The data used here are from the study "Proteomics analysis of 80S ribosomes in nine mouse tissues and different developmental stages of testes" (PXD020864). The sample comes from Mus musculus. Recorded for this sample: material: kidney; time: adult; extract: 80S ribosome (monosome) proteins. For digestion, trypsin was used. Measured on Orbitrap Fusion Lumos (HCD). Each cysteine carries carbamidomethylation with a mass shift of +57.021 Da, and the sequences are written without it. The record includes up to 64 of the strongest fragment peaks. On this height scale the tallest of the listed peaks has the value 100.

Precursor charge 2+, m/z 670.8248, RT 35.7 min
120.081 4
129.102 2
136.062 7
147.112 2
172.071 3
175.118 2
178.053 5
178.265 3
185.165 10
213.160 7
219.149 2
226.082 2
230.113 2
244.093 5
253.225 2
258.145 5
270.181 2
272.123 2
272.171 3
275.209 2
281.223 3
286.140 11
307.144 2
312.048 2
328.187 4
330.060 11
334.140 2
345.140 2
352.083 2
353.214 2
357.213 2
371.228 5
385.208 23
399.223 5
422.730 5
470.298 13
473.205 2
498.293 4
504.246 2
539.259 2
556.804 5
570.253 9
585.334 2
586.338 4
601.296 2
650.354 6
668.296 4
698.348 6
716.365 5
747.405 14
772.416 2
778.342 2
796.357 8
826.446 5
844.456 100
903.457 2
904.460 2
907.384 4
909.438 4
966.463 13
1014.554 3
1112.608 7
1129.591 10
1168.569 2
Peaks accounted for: 175.118 is y1, 244.093 is b3-H2O, 539.259 is y4, 668.296 is y5, 778.342 is y6-H2O, 796.357 is y6, 909.438 is y7, 966.463 is y8
Shortlist:
#1 SSSLGLQEYNSR: 90%
Modifications: none; Molecular formula: C55H89N17O22; Calculated mass: 1339.6368 Da; Precursor error: -1.3 ppm; Protein match: Rab11 family-interacting protein 3 (Rab11fip3, Q8CHD8); Position in protein: 937-948; Organism: Mus musculus